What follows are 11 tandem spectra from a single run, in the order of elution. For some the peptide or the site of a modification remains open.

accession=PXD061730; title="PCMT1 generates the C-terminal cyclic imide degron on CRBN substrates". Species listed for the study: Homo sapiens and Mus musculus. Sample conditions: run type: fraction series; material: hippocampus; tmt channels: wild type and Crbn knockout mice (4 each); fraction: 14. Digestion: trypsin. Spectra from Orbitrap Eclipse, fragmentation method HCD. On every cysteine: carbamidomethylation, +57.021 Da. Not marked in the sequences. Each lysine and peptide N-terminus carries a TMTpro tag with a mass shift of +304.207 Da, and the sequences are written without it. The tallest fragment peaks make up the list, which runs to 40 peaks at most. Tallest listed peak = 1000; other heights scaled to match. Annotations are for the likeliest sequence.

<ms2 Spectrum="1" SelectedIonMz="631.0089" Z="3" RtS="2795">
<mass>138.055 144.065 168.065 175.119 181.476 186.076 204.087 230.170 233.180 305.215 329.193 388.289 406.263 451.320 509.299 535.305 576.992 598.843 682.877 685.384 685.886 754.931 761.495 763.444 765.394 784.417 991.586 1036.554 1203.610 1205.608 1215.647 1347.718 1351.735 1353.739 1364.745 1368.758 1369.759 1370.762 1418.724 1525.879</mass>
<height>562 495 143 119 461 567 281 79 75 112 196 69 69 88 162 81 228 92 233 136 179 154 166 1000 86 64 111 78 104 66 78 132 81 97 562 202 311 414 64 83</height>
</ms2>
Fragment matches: y_1 at 175.12, y_3 at 329.19, y_4 at 761.50, y_6 at 991.59, b_1 at 406.26, b_2 at 535.31, b_4 at 765.39, oxonium HexNAc fragment at 138.06, oxonium HexNAc fragment at 144.07, oxonium HexNAc-2H2O at 168.07, oxonium HexNAc-H2O at 186.08, oxonium HexNAc at 204.09, Y0^3 at 509.30, Y1^3 at 576.99, Y0^2 at 763.44, Y0 at 1525.88, cleaved tag at 305.22
Match: TETEKPGR, carrying O-linked sugar of composition HexNAc1Hex1 (+365.132 Da) at an undetermined site
Certainty: 0.90

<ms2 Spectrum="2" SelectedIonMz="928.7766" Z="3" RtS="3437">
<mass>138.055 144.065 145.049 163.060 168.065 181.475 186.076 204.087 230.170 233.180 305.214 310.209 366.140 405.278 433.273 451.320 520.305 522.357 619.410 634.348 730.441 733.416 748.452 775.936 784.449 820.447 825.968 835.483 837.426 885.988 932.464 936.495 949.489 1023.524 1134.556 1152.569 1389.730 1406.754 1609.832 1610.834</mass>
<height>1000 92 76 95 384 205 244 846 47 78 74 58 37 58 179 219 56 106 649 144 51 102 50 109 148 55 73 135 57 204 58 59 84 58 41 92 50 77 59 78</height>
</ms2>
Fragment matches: y_1 at 451.32, y_2 at 522.36, y_3 at 619.41, y_3^2 at 310.21, y_4 at 748.45, y_5 at 835.48, b_1 at 433.27, b_2 at 520.31, b_3 at 634.35, b_4 at 733.42, b_5 at 820.45, b_6 at 949.49, y_4-H2O at 730.44, b_6-NH3 at 932.46, a_1 at 405.28, oxonium HexNAc fragment at 138.06, oxonium HexNAc fragment at 144.07, oxonium HexNAc-2H2O at 168.07, oxonium HexNAc-H2O at 186.08, oxonium HexNAc at 204.09, oxonium HexHexNAc at 366.14, Y0^2 at 784.45, Y1^2 at 885.99, cleaved tag at 305.21
Match: QSN[Glycan:HexNAc2Hex5]VSEPAK
Certainty: 0.90

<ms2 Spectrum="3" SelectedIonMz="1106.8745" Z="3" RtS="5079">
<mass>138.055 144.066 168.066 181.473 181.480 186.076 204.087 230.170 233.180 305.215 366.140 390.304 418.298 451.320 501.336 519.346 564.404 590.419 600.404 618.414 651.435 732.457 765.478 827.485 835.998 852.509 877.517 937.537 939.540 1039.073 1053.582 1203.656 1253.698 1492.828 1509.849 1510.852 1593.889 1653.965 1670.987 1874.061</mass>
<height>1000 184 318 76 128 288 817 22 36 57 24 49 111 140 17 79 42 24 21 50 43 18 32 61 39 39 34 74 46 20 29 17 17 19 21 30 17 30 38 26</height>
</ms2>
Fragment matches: y_1 at 451.32, y_2 at 564.40, y_3 at 651.44, y_4 at 765.48, y_5 at 852.51, y_6 at 939.54, y_7 at 1053.58, y_9 at 1253.70, b_1 at 418.30, b_2 at 519.35, b_3 at 618.41, b_4 at 732.46, b_2-H2O at 501.34, b_3-H2O at 600.40, b_9-NH3 at 1203.66, a_1 at 390.30, a_3 at 590.42, oxonium HexNAc fragment at 138.06, oxonium HexNAc fragment at 144.07, oxonium HexNAc-2H2O at 168.07, oxonium HexNAc-H2O at 186.08, oxonium HexNAc at 204.09, oxonium HexHexNAc at 366.14, Y0^2 at 836.00, Y1^2 at 937.54, Y2^2 at 1039.07, Y0 at 1670.99, Y1 at 1874.06, cleaved tag at 305.22
Match: LTVNSSNSIK carrying about 1648 Da of N-glycan of unsettled composition
Certainty: 0.90

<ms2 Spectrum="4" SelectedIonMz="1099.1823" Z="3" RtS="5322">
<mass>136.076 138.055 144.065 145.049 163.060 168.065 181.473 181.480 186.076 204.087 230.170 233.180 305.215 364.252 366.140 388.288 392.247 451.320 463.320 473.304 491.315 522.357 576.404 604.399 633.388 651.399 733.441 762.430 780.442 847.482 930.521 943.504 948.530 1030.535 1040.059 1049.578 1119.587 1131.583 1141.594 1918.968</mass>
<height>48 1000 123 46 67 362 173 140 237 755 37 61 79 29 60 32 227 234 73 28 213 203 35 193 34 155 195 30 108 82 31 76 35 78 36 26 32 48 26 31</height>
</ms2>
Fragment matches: y_1 at 451.32, y_2 at 522.36, y_3 at 651.40, y_4 at 780.44, y_5 at 943.50, y_6 at 1030.54, y_7 at 1131.58, b_1 at 392.25, b_2 at 491.32, b_3 at 604.40, b_4 at 733.44, b_5 at 847.48, b_6 at 948.53, b_7 at 1049.58, y_3-H2O at 633.39, y_4-H2O at 762.43, b_2-H2O at 473.30, b_6-H2O at 930.52, b_8-NH3 at 1119.59, a_1 at 364.25, a_2 at 463.32, a_3 at 576.40, oxonium HexNAc fragment at 138.06, oxonium HexNAc fragment at 144.07, oxonium HexNAc-2H2O at 168.07, oxonium HexNAc-H2O at 186.08, oxonium HexNAc at 204.09, oxonium HexHexNAc at 366.14, Y0^2 at 1040.06, Y1^2 at 1141.59, imm(Y) at 136.08, cleaved tag at 305.22
Match: SVLEN[Glycan:HexNAc2Hex5]TTSYEEAK
Certainty: 0.90

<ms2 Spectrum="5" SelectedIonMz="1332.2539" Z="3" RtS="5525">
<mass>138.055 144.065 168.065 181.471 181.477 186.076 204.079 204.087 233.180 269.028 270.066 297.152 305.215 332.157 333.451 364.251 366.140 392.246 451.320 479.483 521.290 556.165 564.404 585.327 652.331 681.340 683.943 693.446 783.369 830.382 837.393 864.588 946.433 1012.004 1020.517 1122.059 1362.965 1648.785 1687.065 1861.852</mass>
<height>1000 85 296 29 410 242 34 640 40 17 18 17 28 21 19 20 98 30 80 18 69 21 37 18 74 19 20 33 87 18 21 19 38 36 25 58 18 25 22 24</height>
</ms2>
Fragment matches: y_1 at 451.32, y_2 at 564.40, y_3 at 693.45, y_11 at 1648.79, b_1 at 392.25, b_2 at 521.29, b_3 at 652.33, b_4 at 783.37, b_5 at 946.43, a_1 at 364.25, oxonium HexNAc fragment at 138.06, oxonium HexNAc fragment at 144.07, oxonium HexNAc-2H2O at 168.07, oxonium HexNAc-H2O at 186.08, oxonium HexNAc at 204.09, oxonium HexHexNAc at 366.14, Y0^2 at 1020.52, Y1^2 at 1122.06, cleaved tag at 305.22
Match: SEMMYGNETELK, glycosylated (about 1955 Da of glycan, composition uncertain)
Certainty: 0.90

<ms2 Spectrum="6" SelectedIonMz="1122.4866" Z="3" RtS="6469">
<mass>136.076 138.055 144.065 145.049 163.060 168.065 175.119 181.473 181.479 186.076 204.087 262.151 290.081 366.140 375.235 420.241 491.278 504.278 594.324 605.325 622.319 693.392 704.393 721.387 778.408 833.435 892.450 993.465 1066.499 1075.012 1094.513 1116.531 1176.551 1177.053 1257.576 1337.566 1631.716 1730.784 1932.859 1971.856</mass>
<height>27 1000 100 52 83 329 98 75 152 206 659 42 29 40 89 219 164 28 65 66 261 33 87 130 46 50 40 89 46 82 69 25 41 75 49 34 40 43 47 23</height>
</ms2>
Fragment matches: y_1 at 175.12, y_2 at 262.15, y_3 at 375.24, y_4 at 504.28, y_5 at 605.33, y_6 at 704.39, y_7 at 833.44, y_8 at 993.47, y_9 at 1094.51, y_10 at 1257.58, b_1 at 420.24, b_2 at 491.28, b_3 at 622.32, b_4 at 721.39, b_5 at 778.41, b_6 at 892.45, a_3 at 594.32, a_4 at 693.39, oxonium HexNAc fragment at 138.06, oxonium HexNAc fragment at 144.07, oxonium HexNAc-2H2O at 168.07, oxonium HexNAc-H2O at 186.08, oxonium HexNAc at 204.09, oxonium HexHexNAc at 366.14, Y0^2 at 1075.01, Y1^2 at 1176.55, CE internal at 290.08, imm(Y) at 136.08, Y1^2 isotope at 1177.05
Match: DAMVGN[Glycan:HexNAc2Hex5]YTCEVTELSR
Certainty: 0.90

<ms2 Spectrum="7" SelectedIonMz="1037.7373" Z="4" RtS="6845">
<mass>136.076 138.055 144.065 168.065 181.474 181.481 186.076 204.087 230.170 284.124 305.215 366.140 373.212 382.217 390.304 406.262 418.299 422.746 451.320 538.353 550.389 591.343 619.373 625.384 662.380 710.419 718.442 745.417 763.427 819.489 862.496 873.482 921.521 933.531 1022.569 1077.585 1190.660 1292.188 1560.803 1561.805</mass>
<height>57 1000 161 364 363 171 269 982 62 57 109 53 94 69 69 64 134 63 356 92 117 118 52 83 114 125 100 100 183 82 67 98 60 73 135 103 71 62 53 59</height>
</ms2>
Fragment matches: -
Match: unknown

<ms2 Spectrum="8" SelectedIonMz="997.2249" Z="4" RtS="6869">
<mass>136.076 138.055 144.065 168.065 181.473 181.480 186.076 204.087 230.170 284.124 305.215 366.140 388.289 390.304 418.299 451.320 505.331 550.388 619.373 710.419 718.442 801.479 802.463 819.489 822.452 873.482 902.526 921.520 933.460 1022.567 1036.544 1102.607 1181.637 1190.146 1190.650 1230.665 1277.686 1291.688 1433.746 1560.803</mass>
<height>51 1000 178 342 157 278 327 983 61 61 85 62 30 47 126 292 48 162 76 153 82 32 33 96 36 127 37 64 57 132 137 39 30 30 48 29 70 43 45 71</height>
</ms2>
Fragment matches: y_1 at 451.32, y_2 at 550.39, y_3 at 710.42, y_4 at 873.48, y_5 at 1036.54, y_8 at 1277.69, y_11 at 1560.80, b_1 at 418.30, b_2 at 505.33, b_3 at 619.37, b_4 at 718.44, b_5 at 819.49, b_8 at 1102.61, b_10 at 1230.67, b_5-H2O at 801.48, b_5-NH3 at 802.46, a_1 at 390.30, oxonium HexNAc fragment at 138.06, oxonium HexNAc fragment at 144.07, oxonium HexNAc-2H2O at 168.07, oxonium HexNAc-H2O at 186.08, oxonium HexNAc at 204.09, oxonium HexHexNAc at 366.14, Y0^2 at 1190.15, Y1^2 at 1291.69, PAD internal at 284.12, imm(Y) at 136.08, cleaved tag at 305.22, Y0^2 isotope at 1190.65
Match: ISNVTPADAGIYYCVK carrying about 1607 Da of N-glycan of unsettled composition
Certainty: 0.90

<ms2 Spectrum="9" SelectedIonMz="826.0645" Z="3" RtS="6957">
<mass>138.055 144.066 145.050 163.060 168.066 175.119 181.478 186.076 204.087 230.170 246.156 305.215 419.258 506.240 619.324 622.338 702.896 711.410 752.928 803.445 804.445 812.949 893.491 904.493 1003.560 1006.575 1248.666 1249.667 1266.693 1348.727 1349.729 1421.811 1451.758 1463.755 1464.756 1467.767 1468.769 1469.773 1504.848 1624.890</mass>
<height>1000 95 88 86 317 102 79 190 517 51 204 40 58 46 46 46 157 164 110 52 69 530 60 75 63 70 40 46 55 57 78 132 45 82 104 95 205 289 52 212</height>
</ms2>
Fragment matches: y_1 at 175.12, y_2 at 246.16, y_4 at 506.24, y_5 at 619.32, y_7 at 803.45, y_8 at 904.49, y_9 at 1003.56, b_1 at 419.26, oxonium HexNAc fragment at 138.06, oxonium HexNAc fragment at 144.07, oxonium HexNAc-2H2O at 168.07, oxonium HexNAc-H2O at 186.08, oxonium HexNAc at 204.09, Y0^2 at 711.41, Y1^2 at 812.95, Y0 at 1421.81, Y1 at 1624.89, cleaved tag at 305.22
Match: N[Glycan:HexNAc2Hex4]VTALLMEAR
Certainty: 0.90

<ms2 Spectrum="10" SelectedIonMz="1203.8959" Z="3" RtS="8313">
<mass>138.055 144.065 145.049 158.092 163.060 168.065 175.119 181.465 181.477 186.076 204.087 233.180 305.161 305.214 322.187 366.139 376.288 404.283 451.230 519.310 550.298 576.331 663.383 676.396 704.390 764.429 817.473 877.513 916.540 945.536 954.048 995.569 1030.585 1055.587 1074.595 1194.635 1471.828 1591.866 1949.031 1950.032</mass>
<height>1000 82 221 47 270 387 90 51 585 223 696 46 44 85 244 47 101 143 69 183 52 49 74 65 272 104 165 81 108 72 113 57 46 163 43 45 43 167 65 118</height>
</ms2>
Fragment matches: y_1 at 175.12, y_2 at 322.19, y_3 at 451.23, y_4 at 550.30, y_5 at 663.38, y_6 at 764.43, y_7 at 877.51, b_1 at 404.28, b_2 at 519.31, b_3 at 576.33, b_4 at 704.39, b_5 at 817.47, b_6 at 916.54, b_7 at 1030.59, y_1-NH3 at 158.09, y_2-NH3 at 305.16, a_1 at 376.29, a_4 at 676.40, oxonium HexNAc fragment at 138.06, oxonium HexNAc fragment at 144.07, oxonium HexNAc-2H2O at 168.07, oxonium HexNAc-H2O at 186.08, oxonium HexNAc at 204.09, oxonium HexHexNAc at 366.14, Y0^2 at 954.05, Y1^2 at 1055.59, cleaved tag at 305.21
Match: VDGQLVN[Glycan:HexNAc2Hex8]LTLVEFR
Certainty: 0.90

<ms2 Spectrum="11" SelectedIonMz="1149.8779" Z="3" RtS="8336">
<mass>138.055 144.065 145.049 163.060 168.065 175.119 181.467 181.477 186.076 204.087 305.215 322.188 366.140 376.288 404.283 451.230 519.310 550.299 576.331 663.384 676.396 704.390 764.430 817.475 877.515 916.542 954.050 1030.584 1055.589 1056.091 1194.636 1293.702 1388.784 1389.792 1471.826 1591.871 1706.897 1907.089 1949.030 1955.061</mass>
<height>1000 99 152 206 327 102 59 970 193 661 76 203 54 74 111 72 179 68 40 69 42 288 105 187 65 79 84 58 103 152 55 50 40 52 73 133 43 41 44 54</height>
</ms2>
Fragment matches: y_1 at 175.12, y_2 at 322.19, y_3 at 451.23, y_4 at 550.30, y_5 at 663.38, y_6 at 764.43, y_7 at 877.52, y_12 at 1388.78, b_1 at 404.28, b_2 at 519.31, b_3 at 576.33, b_4 at 704.39, b_5 at 817.48, b_6 at 916.54, b_7 at 1030.58, a_1 at 376.29, a_4 at 676.40, oxonium HexNAc fragment at 138.06, oxonium HexNAc fragment at 144.07, oxonium HexNAc-2H2O at 168.07, oxonium HexNAc-H2O at 186.08, oxonium HexNAc at 204.09, oxonium HexHexNAc at 366.14, Y0^2 at 954.05, Y1^2 at 1055.59, Y0 at 1907.09, cleaved tag at 305.22, Y1^2 isotope at 1056.09, y_12 isotope at 1389.79
Match: VDGQLVN[Glycan:HexNAc2Hex7]LTLVEFR
Certainty: 0.90